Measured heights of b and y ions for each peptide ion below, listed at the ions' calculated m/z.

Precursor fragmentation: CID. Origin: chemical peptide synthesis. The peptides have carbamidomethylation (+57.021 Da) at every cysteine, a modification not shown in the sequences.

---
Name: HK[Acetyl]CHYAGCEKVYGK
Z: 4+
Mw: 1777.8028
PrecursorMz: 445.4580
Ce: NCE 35
masses: [147.113, 154.589, 204.134, 233.637, 280.459, 297.684, 299.466, 303.134, 308.172, 314.157, 352.809, 362.205, 367.198, 384.666, 392.190, 420.185, 437.877, 448.695, 466.266, 468.202, 470.731, 471.545, 491.220, 506.250, 525.899, 528.711, 544.906, 547.922, 587.782, 593.232, 594.361, 605.261, 656.311, 657.279, 706.814, 723.404, 768.325, 839.362, 883.434, 896.383, 940.456, 1011.493, 1056.414]
heights: [5, 3, 11, 2, 2, 5, 1, 45, 16, 1, 2, 2, 43, 42, 7, 23, 10, 4, 53, 5, 22, 35, 30, 100, 9, 28, 26, 51, 48, 49, 16, 36, 2, 11, 10, 4, 4, 4, 5, 3, 3, 1, 1]
label: ["y1+", "b2++", "y2+", "y4++", "b6+++", "y5++", "b7+++", "b4++", "b2+", "y8+++", "b8+++", "y6++", "y3+", "b5++", "y10+++", "b6++", "y11+++", "b7++", "y4+", "b3+", "y8++", "b11+++", "y12+++", "y9++", "b12+++", "b8++", "b13+++", "y13+++", "y10++", "b9++", "y5+", "b4+", "y11++", "b10++", "b11++", "y6+", "b5+", "b6+", "y7+", "b7+", "y8+", "y9+", "b8+"]

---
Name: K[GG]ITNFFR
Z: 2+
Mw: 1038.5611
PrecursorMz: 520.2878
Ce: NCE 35
masses: [175.119, 322.187, 356.229, 359.698, 457.277, 469.256, 571.320, 583.299, 684.346, 718.388, 797.430, 865.457]
heights: [8, 12, 21, 1, 9, 11, 2, 14, 100, 5, 6, 5]
label: ["y1+", "y2+", "b2+", "b5++", "b3+", "y3+", "b4+", "y4+", "y5+", "b5+", "y6+", "b6+"]

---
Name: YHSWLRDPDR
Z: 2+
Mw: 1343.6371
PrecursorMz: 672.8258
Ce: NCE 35
masses: [301.130, 387.199, 388.162, 502.226, 522.765, 585.770, 591.294, 658.327, 843.426, 957.490, 958.453, 1170.533]
heights: [3, 57, 10, 2, 2, 2, 2, 3, 1, 2, 100, 15]
label: ["b2+", "y3+", "b3+", "y4+", "y8++", "b9++", "y9++", "y5+", "b6+", "y7+", "b7+", "b9+"]

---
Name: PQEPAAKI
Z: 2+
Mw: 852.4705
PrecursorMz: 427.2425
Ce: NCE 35
masses: [132.102, 201.639, 226.119, 250.166, 260.197, 314.687, 331.234, 355.161, 361.695, 378.716, 402.271, 452.214, 499.324, 523.251, 594.288, 628.366, 722.383, 756.425]
heights: [5, 2, 44, 1, 63, 4, 14, 61, 13, 3, 7, 4, 67, 23, 100, 46, 18, 14]
label: ["y1+", "y4++", "b2+", "y5++", "y2+", "y6++", "y3+", "b3+", "b7++", "y7++", "y4+", "b4+", "y5+", "b5+", "b6+", "y6+", "b7+", "y7+"]

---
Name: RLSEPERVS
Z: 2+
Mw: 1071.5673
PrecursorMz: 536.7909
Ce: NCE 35
masses: [205.118, 270.192, 357.224, 358.682, 361.219, 434.735, 458.740, 484.270, 486.267, 490.262, 583.320, 587.315, 712.362, 716.357, 803.389, 916.473]
heights: [1, 2, 5, 1, 16, 100, 6, 34, 51, 2, 2, 44, 25, 2, 11, 12]
label: ["y2+", "b2+", "b3+", "y6++", "y3+", "b7++", "y8++", "b8++", "b4+", "y4+", "b5+", "y5+", "b6+", "y6+", "y7+", "y8+"]

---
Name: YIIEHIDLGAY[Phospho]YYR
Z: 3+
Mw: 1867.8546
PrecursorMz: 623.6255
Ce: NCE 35
masses: [277.155, 338.182, 390.239, 408.160, 436.671, 442.729, 493.213, 499.271, 501.246, 519.281, 527.782, 550.726, 563.301, 607.268, 675.798, 684.815, 740.319, 744.275, 766.347, 769.424, 796.861, 815.312, 847.879, 853.403, 872.334, 884.451, 985.418, 997.535, 1054.557, 1100.445]
heights: [8, 3, 2, 7, 20, 4, 15, 9, 6, 2, 3, 3, 7, 8, 4, 8, 5, 16, 2, 2, 100, 5, 3, 6, 10, 9, 2, 9, 4, 2]
label: ["b2+", "y2+", "b3+", "y5++", "y6++", "b7++", "y7++", "b8++", "y3+", "b4+", "b9++", "y8++", "b10++", "y9++", "y10++", "b11++", "y11++", "y4+", "b12++", "b6+", "y12++", "y5+", "b13++", "y13++", "y6+", "b7+", "y7+", "b8+", "b9+", "y8+"]

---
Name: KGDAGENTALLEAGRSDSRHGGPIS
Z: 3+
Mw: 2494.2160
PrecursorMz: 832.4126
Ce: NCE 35
masses: [284.148, 301.151, 372.188, 373.208, 430.230, 463.228, 558.252, 567.289, 584.794, 613.305, 648.824, 664.328, 672.295, 713.345, 723.390, 742.379, 769.887, 773.342, 785.895, 810.422, 826.429, 843.408, 844.380, 861.948, 886.924, 912.472, 925.449, 957.464, 964.975, 969.493, 1012.481, 1034.014, 1062.525, 1070.548, 1090.526, 1098.044, 1155.557, 1184.068, 1199.590, 1296.640]
heights: [3, 5, 3, 2, 1, 2, 5, 7, 1, 2, 16, 1, 3, 6, 6, 6, 7, 11, 5, 60, 2, 49, 27, 16, 2, 17, 3, 6, 3, 39, 4, 19, 59, 3, 5, 72, 28, 100, 7, 2]
label: ["y6++", "b3+", "b4+", "y4+", "y5+", "y9++", "b6+", "y6+", "y11++", "y12++", "y13++", "b14++", "b7+", "y14++", "y7+", "b15++", "y15++", "b8+", "b16++", "y8+", "y16++", "b17++", "b9+", "y17++", "b18++", "y18++", "y9+", "b10+", "b19++", "y19++", "y10+", "y20++", "y21++", "b11+", "b22++", "y22++", "y23++", "y24++", "b12+", "y13+"]